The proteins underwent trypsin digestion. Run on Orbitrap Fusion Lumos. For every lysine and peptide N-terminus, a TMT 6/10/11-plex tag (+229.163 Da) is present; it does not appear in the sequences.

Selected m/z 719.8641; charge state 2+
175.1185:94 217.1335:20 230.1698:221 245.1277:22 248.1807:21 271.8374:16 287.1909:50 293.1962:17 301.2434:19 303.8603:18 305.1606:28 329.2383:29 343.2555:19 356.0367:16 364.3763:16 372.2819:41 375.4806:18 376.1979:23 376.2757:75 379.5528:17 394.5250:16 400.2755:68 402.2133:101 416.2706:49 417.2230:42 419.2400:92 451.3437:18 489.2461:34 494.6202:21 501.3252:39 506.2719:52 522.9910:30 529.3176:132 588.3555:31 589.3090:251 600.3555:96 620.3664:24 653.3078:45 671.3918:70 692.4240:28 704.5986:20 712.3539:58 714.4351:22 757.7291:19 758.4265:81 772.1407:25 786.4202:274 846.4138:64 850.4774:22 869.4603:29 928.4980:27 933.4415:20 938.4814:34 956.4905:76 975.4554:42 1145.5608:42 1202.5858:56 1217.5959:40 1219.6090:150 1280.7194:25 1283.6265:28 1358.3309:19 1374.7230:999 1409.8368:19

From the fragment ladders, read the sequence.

Neutral mass 1437.714 Da (precursor m/z 719.8641, 2+).

Series: y; read from: C-terminus; start: water plus a proton (19.018):
y1 175.1185: +156.1007 = R
y3 419.2400: +244.1215 = a gap (could be F + P, or L/I + M, in either order)
y4 506.2719: +87.0319 = S
y5 653.3078: +147.0359 = M(+15.99)
From: last y ion; to: whole peptide (MH+); difference: 785.41 = unidentified residues

Take a proton (1.007) as the start and read the b series from the N-terminus:
b1 287.1909: +286.1836 = G with the terminal +229.16
b2 400.2755: +113.0846 = L/I
b3 529.3176: +129.0421 = E
b4 600.3555: +71.0379 = A
b5 671.3918: +71.0363 = A
b6 786.4202: +115.0284 = D

That gives GLEAADM[Oxidation]S<244.1215>R; these steps do not settle the rest. Any L could be I.

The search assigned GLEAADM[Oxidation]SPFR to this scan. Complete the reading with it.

244.1215: PF, 244.121 by calculation
Whole peptide: calculated 1437.713 Da, measured 1437.714.

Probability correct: 99%
Explained peaks:
175.1185	y1+
230.1698	tag ion
287.1909	b1+
305.1606	y2-NH3+
372.2819	a2+
400.2755	b2+
402.2133	y3-NH3+
419.2400	y3+
489.2461	y4-NH3+
501.3252	a3+
506.2719	y4+
529.3176	b3+
589.3090	y5-CH4SO+
600.3555	b4+
653.3078	y5+
671.3918	b5+
758.4265	a6+
786.4202	b6+
846.4138	y8-CH4SO+
869.4603	b7-CH4SO+
956.4905	b8-CH4SO+
975.4554	y9-CH4SO+